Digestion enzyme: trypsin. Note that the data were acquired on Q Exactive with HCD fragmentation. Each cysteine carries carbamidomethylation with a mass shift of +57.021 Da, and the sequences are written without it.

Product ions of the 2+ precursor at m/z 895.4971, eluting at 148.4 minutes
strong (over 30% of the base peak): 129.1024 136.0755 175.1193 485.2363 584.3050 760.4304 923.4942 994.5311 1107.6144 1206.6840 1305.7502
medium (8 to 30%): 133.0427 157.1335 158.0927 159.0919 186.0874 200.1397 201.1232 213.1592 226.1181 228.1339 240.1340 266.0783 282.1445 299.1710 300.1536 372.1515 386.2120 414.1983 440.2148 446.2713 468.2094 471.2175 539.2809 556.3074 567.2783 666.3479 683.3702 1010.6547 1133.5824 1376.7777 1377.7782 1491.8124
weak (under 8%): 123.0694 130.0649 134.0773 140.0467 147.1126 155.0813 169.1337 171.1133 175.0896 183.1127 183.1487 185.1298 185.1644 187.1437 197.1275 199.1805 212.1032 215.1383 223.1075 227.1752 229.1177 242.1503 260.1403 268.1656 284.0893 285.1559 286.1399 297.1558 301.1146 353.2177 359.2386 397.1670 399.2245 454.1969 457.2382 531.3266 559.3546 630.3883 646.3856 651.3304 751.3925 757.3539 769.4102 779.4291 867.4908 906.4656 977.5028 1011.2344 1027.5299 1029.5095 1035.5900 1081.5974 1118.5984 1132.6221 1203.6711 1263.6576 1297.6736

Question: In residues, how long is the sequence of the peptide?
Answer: 17 amino acid residues.

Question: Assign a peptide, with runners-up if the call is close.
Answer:
1. NALDAVVLAYNSISALR: very strong

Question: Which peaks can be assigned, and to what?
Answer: 136.0755 = imm. Y | 157.1335 = int AL-CO | 158.0927 = a2 | 171.1133 = int AV | 175.1193 = y1 | 183.1127 = int SI-H2O | 185.1298 = int AL | 185.1644 = int VL-CO | 186.0874 = b2 | 201.1232 = int SI | 213.1592 = int VL | 229.1177 = int LD | 282.1445 = b3-NH3 | 286.1399 = int DAV | 299.1710 = b3 | 300.1536 = int ALD | 359.2386 = y3 | 397.1670 = b4-NH3 | 399.2245 = int LDAV | 414.1983 = b4 | 446.2713 = y4 | 457.2382 = a5 | 468.2094 = b5-NH3 | 485.2363 = b5 | 556.3074 = a6 | 559.3546 = y5 | 567.2783 = b6-NH3 | 584.3050 = b6 | 646.3856 = y6 | 666.3479 = b7-NH3 | 683.3702 = b7 | 760.4304 = y7 | 779.4291 = b8-NH3 | 867.4908 = b9 | 906.4656 = y8-NH3 | 923.4942 = y8 | 977.5028 = y9-NH3 | 994.5311 = y9 | 1107.6144 = y10 | 1206.6840 = y11 | 1305.7502 = y12 | 1376.7777 = y13 | 1377.7782 = y13 isotope | 1491.8124 = y14

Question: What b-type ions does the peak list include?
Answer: b2, b3, b4, b5, b6, b7 and b9.

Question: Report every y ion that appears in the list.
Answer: y1, y3, y4, y5, y6, y7, y8, y9, y10, y11, y12, y13 and y14.